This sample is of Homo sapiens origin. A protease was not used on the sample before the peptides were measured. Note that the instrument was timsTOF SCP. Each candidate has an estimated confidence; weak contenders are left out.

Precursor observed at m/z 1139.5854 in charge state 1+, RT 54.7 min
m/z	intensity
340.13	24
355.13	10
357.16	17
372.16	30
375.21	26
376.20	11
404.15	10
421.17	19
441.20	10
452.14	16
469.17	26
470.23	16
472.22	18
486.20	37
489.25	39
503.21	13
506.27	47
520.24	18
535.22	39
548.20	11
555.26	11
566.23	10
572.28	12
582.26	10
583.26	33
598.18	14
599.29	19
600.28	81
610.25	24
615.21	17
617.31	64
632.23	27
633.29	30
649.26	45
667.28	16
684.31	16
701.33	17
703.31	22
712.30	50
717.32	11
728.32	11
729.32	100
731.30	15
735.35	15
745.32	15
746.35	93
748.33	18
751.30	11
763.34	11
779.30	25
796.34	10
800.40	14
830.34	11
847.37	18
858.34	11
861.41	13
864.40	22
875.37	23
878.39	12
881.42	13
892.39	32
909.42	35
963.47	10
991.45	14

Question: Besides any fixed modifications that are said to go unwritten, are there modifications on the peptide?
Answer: No reportable modification.

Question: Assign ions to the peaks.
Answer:
| m/z | ion |
|---|---|
| 375.21 | b3 |
| 489.25 | b4 |
| 617.31 | b5 |
| 746.35 | b6 |
| 909.42 | b7 |
| 472.22 | b4-NH3 |
| 600.28 | b5-NH3 |
| 729.32 | b6-NH3 |
| 892.39 | b7-NH3 |
| 991.45 | b8-NH3 |
| 881.42 | a7 |
| 357.16 | int. NNQ |
| 372.16 | int. NQE |
| 421.17 | int. QEY |
| 470.23 | int. LNNQ |
| 486.20 | int. NNQE |
| 520.24 | int. QEYV |
| 535.22 | int. NQEY |

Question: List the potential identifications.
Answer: FLNNQEYVL (almost certain, 99%)

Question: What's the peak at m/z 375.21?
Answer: m/z 375.21 is due to b3, that is, the first 3 residues (FLN), charge 1+.

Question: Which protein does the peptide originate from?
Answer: Spectrin beta chain, non-erythrocytic 1 (SPTBN1, Q01082), residues 1184 to 1192.

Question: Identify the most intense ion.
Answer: The ion at m/z 729.32 is b6-NH3, corresponding to the first 6 residues (FLNNQE), charge 1+ after loss of ammonia.